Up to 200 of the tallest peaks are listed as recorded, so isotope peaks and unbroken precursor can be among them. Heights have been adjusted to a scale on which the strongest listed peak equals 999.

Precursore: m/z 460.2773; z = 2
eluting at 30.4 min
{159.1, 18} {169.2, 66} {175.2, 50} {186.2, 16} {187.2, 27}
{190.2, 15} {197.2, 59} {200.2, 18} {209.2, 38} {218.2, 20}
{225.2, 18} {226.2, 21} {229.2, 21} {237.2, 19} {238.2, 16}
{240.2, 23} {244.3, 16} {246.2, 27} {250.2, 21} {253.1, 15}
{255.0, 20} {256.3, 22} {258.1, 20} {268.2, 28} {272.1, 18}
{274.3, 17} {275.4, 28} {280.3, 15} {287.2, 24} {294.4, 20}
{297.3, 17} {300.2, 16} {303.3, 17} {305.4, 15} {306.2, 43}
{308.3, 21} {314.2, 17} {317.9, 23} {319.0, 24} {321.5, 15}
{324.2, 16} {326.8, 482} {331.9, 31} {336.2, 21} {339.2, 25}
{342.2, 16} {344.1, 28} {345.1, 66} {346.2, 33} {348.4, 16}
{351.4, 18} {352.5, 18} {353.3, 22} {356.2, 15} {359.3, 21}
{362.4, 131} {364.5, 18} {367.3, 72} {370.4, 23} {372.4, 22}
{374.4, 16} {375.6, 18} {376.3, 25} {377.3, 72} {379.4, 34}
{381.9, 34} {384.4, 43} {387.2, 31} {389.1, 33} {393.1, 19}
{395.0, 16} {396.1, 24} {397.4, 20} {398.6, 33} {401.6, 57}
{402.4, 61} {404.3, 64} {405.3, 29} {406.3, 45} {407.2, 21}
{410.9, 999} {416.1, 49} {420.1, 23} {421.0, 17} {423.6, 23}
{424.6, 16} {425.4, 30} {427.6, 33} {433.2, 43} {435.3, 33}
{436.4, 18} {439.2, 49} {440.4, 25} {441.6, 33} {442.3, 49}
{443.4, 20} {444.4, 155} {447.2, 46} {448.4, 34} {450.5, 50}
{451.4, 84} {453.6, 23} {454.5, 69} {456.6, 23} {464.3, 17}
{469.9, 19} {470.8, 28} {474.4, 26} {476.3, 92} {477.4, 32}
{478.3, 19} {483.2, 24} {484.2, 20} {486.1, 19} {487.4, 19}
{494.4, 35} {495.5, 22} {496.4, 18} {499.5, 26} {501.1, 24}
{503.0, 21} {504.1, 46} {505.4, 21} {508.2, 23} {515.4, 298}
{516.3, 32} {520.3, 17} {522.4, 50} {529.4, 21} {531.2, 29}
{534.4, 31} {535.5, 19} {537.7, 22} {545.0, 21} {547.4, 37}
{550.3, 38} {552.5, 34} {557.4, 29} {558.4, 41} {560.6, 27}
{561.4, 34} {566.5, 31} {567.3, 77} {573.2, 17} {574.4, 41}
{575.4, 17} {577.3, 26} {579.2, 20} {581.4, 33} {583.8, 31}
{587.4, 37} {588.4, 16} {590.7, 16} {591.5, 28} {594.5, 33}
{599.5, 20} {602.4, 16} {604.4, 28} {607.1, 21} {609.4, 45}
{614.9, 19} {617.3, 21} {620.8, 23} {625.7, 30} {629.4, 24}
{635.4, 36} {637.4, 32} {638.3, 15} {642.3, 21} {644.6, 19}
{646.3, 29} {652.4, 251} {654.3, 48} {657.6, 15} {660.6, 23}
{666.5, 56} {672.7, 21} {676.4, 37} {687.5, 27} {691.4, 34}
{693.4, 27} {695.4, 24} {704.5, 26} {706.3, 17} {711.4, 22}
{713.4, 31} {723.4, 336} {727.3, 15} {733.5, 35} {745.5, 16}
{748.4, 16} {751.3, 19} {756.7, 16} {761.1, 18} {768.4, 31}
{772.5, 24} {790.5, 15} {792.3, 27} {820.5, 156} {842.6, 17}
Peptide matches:
* VPAHAVVAR (prob. 99%)
Modifications: none
Calculated monoisotopic mass: 918.5399 Da
Bonds covered: 7 of 8
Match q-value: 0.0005
Neutral mass: 918.540 Da
Stretches of unproven order: none
Peak assignments:
y8++: 410.9
y6++: 326.8
y7: 723.4
y5: 515.4
y6: 652.4
y8: 820.5
y4: 444.4
y7++: 362.4
b5: 476.3
precursor-H2O++: 451.4
a2: 169.2
b2: 197.2
y1: 175.2
b5 isotope: 477.4
y5 isotope: 516.3
b4-H2O: 387.2
b3: 268.2
y2: 246.2
a3: 240.2
b3-H2O: 250.2

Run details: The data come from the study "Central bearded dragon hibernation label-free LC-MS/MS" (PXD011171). The specimen is from Pogona vitticeps. Proteins were cut into peptides with trypsin. The mass spectrometer used for acquisition was Orbitrap Fusion Lumos. Expect fragment mass errors of up to 0.5 m/z.